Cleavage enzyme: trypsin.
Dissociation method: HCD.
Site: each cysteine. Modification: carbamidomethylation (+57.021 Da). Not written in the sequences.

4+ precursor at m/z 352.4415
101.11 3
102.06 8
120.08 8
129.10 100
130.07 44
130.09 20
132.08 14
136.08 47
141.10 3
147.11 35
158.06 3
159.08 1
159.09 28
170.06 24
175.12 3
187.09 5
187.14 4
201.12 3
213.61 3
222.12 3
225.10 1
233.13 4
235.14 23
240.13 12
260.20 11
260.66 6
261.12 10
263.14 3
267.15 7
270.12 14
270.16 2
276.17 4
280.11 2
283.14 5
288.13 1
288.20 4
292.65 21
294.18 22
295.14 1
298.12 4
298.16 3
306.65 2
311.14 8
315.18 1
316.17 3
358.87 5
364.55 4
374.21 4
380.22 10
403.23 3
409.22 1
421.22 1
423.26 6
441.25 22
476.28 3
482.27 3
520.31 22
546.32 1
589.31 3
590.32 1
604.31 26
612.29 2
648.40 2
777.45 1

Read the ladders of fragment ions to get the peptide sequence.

The precursor ion at m/z 352.4415 carries charge 4+, so its neutral mass is 1405.737 Da.

For the y series, read from the C-terminus and start from water plus a proton (19.018):
y1 147.11: +128.09 = K
y2 260.20: +113.09 = L/I
y3 423.26: +163.06 = Y
y4 520.31: +97.05 = P
y5 648.40: +128.09 = K
y6 777.45: +129.05 = E
Intact peptide (MH+) less the final y ion: 629.29 = an unread stretch

These steps get as far as [gap 629.29]EKPYLK, leaving the gaps open. I and L are not distinguished.

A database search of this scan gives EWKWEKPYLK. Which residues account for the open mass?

- EWKW: calculated 629.296, observed 629.29
The peptide's calculated mass is 1405.739 Da.

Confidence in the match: near certain, 99%
Interpreted peaks: {"101.11": "imm K", "102.06": "a1", "129.10": "y1-H2O", "130.09": "y1-NH3", "136.08": "imm Y", "147.11": "y1", "159.09": "imm W", "213.61": "b3-H2O(2+)", "260.20": "y2", "260.66": "y4(2+)", "288.13": "a2", "298.12": "b2-H2O", "306.65": "b4-H2O(2+)", "364.55": "y8(3+)", "374.21": "internal PYL", "380.22": "y6-H2O(2+)", "423.26": "y3", "482.27": "y7(2+)", "520.31": "y4", "546.32": "y8(2+)", "612.29": "b4-H2O", "648.40": "y5", "777.45": "y6"}